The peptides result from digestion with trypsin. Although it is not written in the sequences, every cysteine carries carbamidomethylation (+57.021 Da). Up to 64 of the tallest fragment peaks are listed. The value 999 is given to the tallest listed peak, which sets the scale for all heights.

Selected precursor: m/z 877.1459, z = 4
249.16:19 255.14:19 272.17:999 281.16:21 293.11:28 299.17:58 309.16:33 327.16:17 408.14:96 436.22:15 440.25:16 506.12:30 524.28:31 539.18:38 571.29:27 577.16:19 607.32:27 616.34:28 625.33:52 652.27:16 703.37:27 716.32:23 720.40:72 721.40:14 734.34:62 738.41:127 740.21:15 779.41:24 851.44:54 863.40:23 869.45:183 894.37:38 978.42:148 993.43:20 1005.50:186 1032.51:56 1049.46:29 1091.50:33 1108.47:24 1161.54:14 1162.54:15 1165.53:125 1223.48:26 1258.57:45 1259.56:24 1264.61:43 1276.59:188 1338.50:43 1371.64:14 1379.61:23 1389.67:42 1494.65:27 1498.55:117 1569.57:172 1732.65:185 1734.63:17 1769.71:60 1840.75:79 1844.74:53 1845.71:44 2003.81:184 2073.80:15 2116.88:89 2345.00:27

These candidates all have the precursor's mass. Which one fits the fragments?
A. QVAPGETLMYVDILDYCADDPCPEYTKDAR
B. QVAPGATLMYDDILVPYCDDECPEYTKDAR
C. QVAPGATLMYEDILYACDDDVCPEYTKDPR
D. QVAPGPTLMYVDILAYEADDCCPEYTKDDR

C, namely QVAPGATLMYEDILYACDDDVCPEYTKDPR.

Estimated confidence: 0.99
Identified fragments: 272.17: y2; 616.34: y5; 779.41: y6; 1005.50: y8; 1165.53: y9; 1264.61: y10; 1379.61: y11; 1494.65: y12; 1769.71: y14; 1840.75: y15; 2003.81: y16; 2116.88: y17; 2345.00: y19; 299.17: b3; 524.28: b6; 625.33: b7; 738.41: b8; 869.45: b9; 1032.51: b10; 1161.54: b11; 1276.59: b12; 1389.67: b13; 255.14: y2-NH3; 281.16: b3-H2O; 436.22: b5-NH3; 607.32: b7-H2O; 720.40: b8-H2O; 721.40: b8-NH3; 851.44: b9-H2O; 1258.57: b12-H2O; 1259.56: b12-NH3; 1371.64: b13-H2O; 293.11: internal YE; 327.16: internal PGAT; 408.14: internal YED; 440.25: internal PGATL; 506.12: internal CDDD; 539.18: internal MYED; 571.29: internal PGATLM; 734.34: internal PEYTKD